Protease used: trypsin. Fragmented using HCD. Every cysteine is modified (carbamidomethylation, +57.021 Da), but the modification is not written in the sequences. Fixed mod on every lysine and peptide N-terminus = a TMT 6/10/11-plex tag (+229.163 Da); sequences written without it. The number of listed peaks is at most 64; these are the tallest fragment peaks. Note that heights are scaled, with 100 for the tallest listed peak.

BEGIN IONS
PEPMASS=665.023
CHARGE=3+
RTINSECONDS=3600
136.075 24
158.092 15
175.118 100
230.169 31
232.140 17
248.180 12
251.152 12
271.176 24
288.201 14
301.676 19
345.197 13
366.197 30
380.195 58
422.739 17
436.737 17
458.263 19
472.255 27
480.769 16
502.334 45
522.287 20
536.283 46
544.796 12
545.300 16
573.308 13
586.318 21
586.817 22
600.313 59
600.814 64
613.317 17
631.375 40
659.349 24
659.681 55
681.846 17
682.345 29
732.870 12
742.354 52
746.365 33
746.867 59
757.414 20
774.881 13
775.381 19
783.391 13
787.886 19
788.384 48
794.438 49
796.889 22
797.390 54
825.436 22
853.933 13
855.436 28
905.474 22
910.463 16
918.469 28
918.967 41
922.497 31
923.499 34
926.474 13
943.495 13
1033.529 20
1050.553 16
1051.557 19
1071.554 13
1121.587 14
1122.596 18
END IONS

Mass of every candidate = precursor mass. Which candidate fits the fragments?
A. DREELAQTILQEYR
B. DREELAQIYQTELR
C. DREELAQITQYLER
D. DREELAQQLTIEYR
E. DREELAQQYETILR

DREELAQQYETILR, option E.

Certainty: 99%
Fragment ions: immonium Y (136.075), y1-17 (158.092), y1 (175.118), tag ion (230.169), b2^2+ (251.152), y2-17 (271.176), y2 (288.201), b1 (345.197), b4^2+ (380.195), b5^2+ (436.737), b6^2+ (472.255), y4 (502.334), b7^2+ (536.283), b8^2+ (600.313), b8^2+ 13C (600.814), b3-17 (613.317), y5 (631.375), parent-17^3+ (659.349), parent-17^3+ 13C (659.681), b9^2+ (681.846), b4-17 (742.354), b10^2+ (746.365), b10^2+ 13C (746.867), b11-18^2+ (787.886), y6 (794.438), b11^2+ (796.889), b5-17 (855.436), y7-17 (905.474), y7 (922.497), y7 13C (923.499), b6-17 (926.474), b6 (943.495), y8-17 (1033.529), y8 (1050.553), y8 13C (1051.557), b7 (1071.554), y9 (1121.587), y9 13C (1122.596)